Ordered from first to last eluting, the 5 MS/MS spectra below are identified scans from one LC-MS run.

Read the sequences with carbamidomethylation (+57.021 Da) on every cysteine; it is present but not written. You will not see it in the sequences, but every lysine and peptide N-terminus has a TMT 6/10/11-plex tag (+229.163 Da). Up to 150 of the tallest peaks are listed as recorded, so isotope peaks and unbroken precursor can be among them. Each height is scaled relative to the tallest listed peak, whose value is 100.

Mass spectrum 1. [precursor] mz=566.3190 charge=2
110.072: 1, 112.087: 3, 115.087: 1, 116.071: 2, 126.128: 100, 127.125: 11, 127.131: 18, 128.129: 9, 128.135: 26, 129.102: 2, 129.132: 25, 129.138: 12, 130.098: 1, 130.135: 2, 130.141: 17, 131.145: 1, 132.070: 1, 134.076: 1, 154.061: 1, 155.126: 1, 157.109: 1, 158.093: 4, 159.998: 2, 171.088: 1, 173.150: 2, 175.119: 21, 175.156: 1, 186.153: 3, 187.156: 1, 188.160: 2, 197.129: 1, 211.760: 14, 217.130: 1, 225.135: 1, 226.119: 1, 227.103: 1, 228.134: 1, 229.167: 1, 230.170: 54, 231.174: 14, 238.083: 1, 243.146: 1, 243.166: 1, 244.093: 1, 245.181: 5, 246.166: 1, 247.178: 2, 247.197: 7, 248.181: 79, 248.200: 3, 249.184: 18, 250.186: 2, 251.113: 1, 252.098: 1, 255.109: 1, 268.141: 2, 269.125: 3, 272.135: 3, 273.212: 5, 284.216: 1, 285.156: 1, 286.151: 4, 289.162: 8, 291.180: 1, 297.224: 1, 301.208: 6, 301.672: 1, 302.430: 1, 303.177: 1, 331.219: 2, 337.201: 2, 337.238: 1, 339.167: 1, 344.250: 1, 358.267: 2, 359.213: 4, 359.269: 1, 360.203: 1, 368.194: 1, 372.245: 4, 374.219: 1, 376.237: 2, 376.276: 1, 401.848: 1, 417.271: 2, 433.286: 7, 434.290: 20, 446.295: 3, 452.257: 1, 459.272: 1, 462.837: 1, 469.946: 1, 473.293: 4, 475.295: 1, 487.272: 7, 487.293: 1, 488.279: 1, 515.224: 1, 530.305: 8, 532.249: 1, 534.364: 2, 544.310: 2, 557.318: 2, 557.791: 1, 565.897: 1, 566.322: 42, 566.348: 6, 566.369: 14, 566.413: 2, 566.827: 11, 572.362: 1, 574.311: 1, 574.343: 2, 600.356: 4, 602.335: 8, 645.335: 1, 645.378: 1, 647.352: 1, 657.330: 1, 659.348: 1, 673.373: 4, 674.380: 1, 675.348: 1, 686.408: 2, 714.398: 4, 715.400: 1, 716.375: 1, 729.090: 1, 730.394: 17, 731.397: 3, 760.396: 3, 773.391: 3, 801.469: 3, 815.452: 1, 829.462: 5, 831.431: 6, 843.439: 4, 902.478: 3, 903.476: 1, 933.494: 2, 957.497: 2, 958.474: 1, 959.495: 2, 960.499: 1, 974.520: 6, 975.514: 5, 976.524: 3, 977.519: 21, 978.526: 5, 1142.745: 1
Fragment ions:
175.119	y1 +R
303.177	y2 +Q
459.272	y4 +GV
530.305	y5 +A
659.348	y6 +E
760.396	y7 +T
831.431	y8 +A
301.208	b1 +A
372.245	b2 +A
473.293	b3 +T
602.335	b4 +E
673.373	b5 +A
730.394	b6 +G
829.462	b7 +V
157.109	y1-H2O
158.093	y1-NH3
286.151	y2-NH3
273.212	a1
344.250	a2
574.343	a4
645.378	a5
801.469	a7
557.318	parent-H2O^2
566.322	parent^2
228.134	int(AGV)
285.156	int(GVQ)
112.087	immonium R-NH3
230.170	cleaved tag
126.128	tag reporter
127.125	tag reporter
127.131	tag reporter
128.129	tag reporter
128.135	tag reporter
129.132	tag reporter
129.138	tag reporter
130.135	tag reporter
130.141	tag reporter
131.145	tag reporter
231.174	cleaved tag M+1
674.380	b5 M+1
731.397	b6 M+1
Ranking:
1) AATEAGVQR: confident, 99%
Monoisotopic mass: 1130.6247 Da; Stretches of unproven order: none

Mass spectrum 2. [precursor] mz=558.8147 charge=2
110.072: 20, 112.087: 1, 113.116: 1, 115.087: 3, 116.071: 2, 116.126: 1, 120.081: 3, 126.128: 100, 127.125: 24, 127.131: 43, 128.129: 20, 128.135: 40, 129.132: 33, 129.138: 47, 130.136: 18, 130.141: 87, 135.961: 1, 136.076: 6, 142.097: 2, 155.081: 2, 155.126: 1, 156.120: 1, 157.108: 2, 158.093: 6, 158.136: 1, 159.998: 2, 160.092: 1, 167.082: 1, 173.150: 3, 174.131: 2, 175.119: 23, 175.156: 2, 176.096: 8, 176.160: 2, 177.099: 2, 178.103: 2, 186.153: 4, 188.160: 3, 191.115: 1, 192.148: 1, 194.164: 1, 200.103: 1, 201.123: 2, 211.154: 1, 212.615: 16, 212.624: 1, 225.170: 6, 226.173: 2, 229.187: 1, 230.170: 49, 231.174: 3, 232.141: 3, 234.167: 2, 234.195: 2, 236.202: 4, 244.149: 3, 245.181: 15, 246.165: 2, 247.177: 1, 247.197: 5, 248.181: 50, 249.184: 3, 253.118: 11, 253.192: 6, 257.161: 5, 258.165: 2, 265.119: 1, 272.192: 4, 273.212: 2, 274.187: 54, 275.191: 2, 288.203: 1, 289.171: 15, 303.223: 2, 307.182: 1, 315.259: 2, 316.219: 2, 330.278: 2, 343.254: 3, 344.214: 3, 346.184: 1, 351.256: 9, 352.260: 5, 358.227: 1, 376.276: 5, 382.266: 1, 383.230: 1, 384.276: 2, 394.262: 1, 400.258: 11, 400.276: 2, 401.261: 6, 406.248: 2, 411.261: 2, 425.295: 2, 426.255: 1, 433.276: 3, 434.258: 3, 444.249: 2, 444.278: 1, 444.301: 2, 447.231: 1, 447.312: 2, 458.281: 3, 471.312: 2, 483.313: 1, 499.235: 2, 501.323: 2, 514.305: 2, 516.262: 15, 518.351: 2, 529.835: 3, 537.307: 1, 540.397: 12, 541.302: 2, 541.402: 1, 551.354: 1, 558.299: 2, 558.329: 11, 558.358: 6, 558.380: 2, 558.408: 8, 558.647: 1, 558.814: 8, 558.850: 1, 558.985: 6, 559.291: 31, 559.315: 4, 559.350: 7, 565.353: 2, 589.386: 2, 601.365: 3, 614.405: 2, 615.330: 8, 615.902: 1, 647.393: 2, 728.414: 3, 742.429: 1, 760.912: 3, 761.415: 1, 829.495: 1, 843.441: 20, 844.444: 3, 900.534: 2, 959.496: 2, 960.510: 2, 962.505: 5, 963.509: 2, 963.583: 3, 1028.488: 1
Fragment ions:
175.119	y1 +R
274.187	y2 +V
601.365	y5 +VLD
344.214	b1 +N
516.262	b3 +GD
615.330	b4 +V
728.414	b5 +L
843.441	b6 +D
157.108	y1-H2O
158.093	y1-NH3
257.161	y2-NH3
499.235	b3-NH3
316.219	a1
558.814	parent^2
112.087	immonium R-NH3
230.170	cleaved tag
126.128	tag reporter
127.125	tag reporter
127.131	tag reporter
128.129	tag reporter
128.135	tag reporter
129.132	tag reporter
129.138	tag reporter
130.136	tag reporter
130.141	tag reporter
231.174	cleaved tag M+1
275.191	y2 M+1
844.444	b6 M+1
Ranking:
1) NGDVLDVR: confident, 99%
Monoisotopic mass: 1115.6138 Da; Protein match: Photosystem II CP47 reaction center protein (psbB, P31094); Species: Synechococcus elongatus; Stretches of unproven order: G2-D3

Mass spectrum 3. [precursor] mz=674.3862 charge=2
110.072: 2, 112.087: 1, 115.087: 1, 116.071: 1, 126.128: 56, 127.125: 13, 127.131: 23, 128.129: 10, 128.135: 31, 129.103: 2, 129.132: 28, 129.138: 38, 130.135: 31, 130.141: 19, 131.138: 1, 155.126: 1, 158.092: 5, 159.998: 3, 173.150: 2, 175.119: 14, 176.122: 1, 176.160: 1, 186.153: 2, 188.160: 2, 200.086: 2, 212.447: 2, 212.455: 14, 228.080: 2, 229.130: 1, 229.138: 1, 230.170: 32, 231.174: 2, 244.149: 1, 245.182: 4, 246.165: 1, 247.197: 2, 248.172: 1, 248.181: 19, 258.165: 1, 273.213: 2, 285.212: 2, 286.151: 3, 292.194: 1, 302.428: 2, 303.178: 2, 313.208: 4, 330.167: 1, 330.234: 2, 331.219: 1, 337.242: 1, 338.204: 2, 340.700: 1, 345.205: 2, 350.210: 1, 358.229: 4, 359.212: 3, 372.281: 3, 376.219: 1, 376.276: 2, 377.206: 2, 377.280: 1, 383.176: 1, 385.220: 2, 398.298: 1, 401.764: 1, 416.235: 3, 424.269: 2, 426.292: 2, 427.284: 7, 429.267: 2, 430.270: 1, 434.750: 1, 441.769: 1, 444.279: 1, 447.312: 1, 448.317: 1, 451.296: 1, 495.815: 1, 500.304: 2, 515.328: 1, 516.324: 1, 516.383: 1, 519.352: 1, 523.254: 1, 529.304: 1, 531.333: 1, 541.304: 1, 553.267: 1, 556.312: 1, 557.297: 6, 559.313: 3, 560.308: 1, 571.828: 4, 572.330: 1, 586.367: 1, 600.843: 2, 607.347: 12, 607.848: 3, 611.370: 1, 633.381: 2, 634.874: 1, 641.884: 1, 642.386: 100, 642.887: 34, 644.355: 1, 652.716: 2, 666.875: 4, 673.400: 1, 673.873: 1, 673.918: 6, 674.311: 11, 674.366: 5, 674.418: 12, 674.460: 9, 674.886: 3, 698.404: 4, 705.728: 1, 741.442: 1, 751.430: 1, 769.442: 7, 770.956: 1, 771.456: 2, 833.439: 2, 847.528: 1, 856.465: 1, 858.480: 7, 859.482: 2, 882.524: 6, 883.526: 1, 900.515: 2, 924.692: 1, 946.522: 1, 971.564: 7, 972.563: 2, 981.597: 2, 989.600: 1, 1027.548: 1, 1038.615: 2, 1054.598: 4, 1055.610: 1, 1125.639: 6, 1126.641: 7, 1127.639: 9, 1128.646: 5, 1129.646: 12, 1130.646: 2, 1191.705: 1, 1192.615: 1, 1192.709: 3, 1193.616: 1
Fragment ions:
175.119	y1 +R
303.178	y3 +GA
515.328	y5 +LV
586.367	y6 +A
858.480	y9 +GQS
971.564	y10 +L
377.206	b1 +M(ox)
833.439	b6
946.522	b7 +L
158.092	y1-NH3
229.130	y2-NH3
286.151	y3-NH3
385.220	y4-NH3
426.292	b2-CH4SO
529.304	b3-H2O
611.370	b4-CH4SO
698.404	b5-CH4SO
769.442	b6-CH4SO
882.524	b7-CH4SO
981.597	b8-CH4SO
1038.615	b9-CH4SO
642.386	parent-CH4SO^2
112.087	immonium R-NH3
230.170	cleaved tag
126.128	tag reporter
127.125	tag reporter
127.131	tag reporter
128.129	tag reporter
128.135	tag reporter
129.132	tag reporter
129.138	tag reporter
130.135	tag reporter
130.141	tag reporter
131.138	tag reporter
176.122	y1 M+1
231.174	cleaved tag M+1
642.887	parent-CH4SO^2 M+1
859.482	y9 M+1
883.526	b7-CH4SO M+1
972.563	y10 M+1
Ranking:
1) M(ox)LGQSALVGAR: fairly confident, 90%
Monoisotopic mass: 1346.7543 Da; Protein match: Phycocyanin linker protein 9K (Synpcc7942_1051, Q31PD8); Species: Synechococcus elongatus; Stretches of unproven order: G3-S5, G9-A10

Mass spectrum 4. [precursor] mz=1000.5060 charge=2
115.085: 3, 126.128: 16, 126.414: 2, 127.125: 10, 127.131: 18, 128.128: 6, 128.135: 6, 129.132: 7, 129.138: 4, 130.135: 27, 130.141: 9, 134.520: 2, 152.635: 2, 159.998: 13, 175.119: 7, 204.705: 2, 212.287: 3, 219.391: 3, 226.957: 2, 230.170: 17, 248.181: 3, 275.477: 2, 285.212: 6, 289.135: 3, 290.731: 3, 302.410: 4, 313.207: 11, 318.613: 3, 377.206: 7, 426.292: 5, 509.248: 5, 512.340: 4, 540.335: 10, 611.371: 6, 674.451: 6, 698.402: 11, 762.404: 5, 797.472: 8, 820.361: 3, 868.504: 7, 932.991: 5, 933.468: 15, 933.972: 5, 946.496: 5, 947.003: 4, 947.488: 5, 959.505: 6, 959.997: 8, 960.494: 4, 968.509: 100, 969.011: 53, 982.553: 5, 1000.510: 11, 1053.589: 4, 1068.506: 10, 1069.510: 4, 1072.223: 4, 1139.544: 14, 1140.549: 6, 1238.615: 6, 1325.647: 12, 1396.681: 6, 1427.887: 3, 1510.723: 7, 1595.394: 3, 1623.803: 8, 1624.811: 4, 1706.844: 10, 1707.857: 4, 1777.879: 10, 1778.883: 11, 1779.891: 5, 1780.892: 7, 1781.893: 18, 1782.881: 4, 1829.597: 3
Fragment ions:
175.119	y1 +R
509.248	y4 +YGN
1068.506	y11
1139.544	y12 +A
1238.615	y13 +V
1325.647	y14 +S
1396.681	y15 +A
1510.723	y16 +N
1623.803	y17 +L
377.206	b1 +M(ox)
762.404	b5
426.292	b2-CH4SO
540.335	b3-CH4SO
611.371	b4-CH4SO
698.402	b5-CH4SO
797.472	b6-CH4SO
868.504	b7-CH4SO
982.553	b9-CH4SO
1053.589	b10-CH4SO
968.509	parent-CH4SO^2
1000.510	parent^2
230.170	cleaved tag
126.128	tag reporter
127.125	tag reporter
127.131	tag reporter
128.128	tag reporter
128.135	tag reporter
129.132	tag reporter
129.138	tag reporter
130.135	tag reporter
130.141	tag reporter
969.011	parent-CH4SO^2 M+1
1069.510	y11 M+1
1140.549	y12 M+1
1624.811	y17 M+1
Ranking:
1) M(ox)LNASVAGGAATTTYGNR: confident, 99%
Monoisotopic mass: 1998.9996 Da; Protein match: Ferredoxin--NADP reductase (Synpcc7942_0978, Q31PL1); Species: Synechococcus elongatus; Stretches of unproven order: G8-T14, Y15-N17

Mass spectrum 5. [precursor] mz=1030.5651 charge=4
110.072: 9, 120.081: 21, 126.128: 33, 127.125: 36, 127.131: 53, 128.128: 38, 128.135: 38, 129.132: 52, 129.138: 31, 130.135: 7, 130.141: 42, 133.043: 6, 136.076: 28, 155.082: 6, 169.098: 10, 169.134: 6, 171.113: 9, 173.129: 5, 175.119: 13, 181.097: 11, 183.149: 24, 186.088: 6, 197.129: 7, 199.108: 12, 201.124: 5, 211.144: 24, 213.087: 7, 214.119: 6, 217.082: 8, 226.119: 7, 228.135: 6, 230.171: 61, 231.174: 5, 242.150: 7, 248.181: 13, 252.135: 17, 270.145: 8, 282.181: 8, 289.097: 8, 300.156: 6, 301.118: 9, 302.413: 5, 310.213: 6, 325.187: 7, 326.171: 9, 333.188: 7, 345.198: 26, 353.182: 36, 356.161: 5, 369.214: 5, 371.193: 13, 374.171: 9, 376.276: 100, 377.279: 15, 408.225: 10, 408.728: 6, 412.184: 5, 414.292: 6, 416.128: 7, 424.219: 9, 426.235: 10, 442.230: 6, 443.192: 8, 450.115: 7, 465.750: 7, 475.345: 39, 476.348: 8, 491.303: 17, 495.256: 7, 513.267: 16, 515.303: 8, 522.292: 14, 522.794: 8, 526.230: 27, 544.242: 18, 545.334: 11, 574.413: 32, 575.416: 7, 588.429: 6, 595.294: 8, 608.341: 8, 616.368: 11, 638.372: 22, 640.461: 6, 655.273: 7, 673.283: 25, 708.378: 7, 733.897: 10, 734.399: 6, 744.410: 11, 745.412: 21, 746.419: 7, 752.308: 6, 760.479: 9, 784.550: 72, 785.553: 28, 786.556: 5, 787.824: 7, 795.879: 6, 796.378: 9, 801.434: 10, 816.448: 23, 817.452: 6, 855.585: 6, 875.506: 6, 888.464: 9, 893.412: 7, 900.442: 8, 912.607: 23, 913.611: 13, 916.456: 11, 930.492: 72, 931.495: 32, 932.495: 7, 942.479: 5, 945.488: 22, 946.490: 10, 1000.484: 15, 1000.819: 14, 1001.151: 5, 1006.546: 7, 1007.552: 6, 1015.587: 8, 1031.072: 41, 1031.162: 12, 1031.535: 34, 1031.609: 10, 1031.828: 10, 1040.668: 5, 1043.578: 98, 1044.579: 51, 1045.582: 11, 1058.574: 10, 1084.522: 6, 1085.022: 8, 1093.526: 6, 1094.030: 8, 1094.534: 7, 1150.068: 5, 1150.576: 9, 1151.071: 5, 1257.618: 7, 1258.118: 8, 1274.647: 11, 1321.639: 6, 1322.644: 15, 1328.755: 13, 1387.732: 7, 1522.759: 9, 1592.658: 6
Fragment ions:
376.276	y1 +K
475.345	y2 +V
574.413	y3 +V
784.550	y5 +PI
855.585	y6 +A
912.607	y7 +G
1040.668	y8 +Q
1328.755	y10 +CQ
414.292	b2 +AL
545.334	b3 +M
616.368	b4 +A
745.412	b5 +E
816.448	b6 +A
930.492	b7 +N
1043.578	b8 +I
1015.587	a8
214.119	int(AAA)
226.119	int(GAP)
242.150	int(AAV)
252.135	int(PTA-H2O)
270.145	int(PTA)
282.181	int(API)
300.156	int(ALD)
310.213	int(PIV)
325.187	int(NIP)
371.193	int(PTAT)
426.235	int(NIPT)
442.230	int(PTATA)
513.267	int(PTATAA)
120.081	immonium F
133.043	immonium C(cam)
136.076	immonium Y
230.171	cleaved tag
126.128	tag reporter
127.125	tag reporter
127.131	tag reporter
128.128	tag reporter
128.135	tag reporter
129.132	tag reporter
129.138	tag reporter
130.135	tag reporter
130.141	tag reporter
231.174	cleaved tag M+1
377.279	y1 M+1
476.348	y2 M+1
575.416	y3 M+1
746.419	b5 M+1
785.553	y5 M+1
786.556	y5 M+2
817.452	b6 M+1
913.611	y7 M+1
931.495	b7 M+1
932.495	b7 M+2
1044.579	b8 M+1
1045.582	b8 M+2
Ranking:
1) ALMAEANIPTATAAVFTNAAAALDYVCQQGAPIVVK: fairly confident, 90%
Monoisotopic mass: 4118.1950 Da; Protein match: Phosphoribosylamine--glycine ligase (purD, Q31PR4); Species: Synechococcus elongatus; Stretches of unproven order: A1-L2, P9-V26, C27-Q28, P32-I33

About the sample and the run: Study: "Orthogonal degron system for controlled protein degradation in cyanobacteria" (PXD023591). The sample material stems from Synechococcus elongatus PCC 7942 = FACHB-805. The study installs and optimizes an orthogonal degron system for inducible, controlled protein degradation in the cyanobacterium Synechococcus elongatus PCC 7942. Proteome-wide effects were assessed by TMT-labelled quantitative proteomics comparing uninduced cultures with cultures induced for 2 h and 4 h, three replicates each, all multiplexed in one run. Sample details: strain: PCC 7942; method: TMT labelling, nanoLC-MS/MS Q Exactive HF-X, HCD DDA; mixed conditions: uninduced, 2 h induced, 4 h induced degron system (3 replicates each). Enzymatic digestion was performed using trypsin.